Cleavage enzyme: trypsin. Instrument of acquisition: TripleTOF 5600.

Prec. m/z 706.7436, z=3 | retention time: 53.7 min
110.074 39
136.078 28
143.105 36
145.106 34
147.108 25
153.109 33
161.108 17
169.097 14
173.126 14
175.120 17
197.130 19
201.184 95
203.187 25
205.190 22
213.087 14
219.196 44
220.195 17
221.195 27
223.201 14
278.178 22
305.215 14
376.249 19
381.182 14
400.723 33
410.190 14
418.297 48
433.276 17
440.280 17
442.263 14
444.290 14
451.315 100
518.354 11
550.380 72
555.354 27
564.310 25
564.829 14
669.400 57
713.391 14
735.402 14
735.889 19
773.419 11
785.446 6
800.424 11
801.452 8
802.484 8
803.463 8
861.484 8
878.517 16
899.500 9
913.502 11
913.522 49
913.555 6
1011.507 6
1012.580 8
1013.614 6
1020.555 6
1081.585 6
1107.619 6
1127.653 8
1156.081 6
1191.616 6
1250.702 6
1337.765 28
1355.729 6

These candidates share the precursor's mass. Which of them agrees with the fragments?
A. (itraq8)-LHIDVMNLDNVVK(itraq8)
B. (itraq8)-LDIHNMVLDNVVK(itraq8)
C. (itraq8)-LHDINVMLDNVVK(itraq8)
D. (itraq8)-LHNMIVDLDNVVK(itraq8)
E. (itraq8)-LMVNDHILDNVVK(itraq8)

(itraq8)-LHNMIVDLDNVVK(itraq8), option D.

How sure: near certain
Assignments:
451.315: y1
550.380: y2
878.517: y5
418.297: b1
555.354: b2
278.178: b2(2+)
669.400: b3
800.424: b4
400.723: b4(2+)
913.522: b5
1012.580: b6
564.310: b7(2+)
1355.729: b9
735.402: b10(2+)
861.484: y5-17
773.419: y11-18(2+)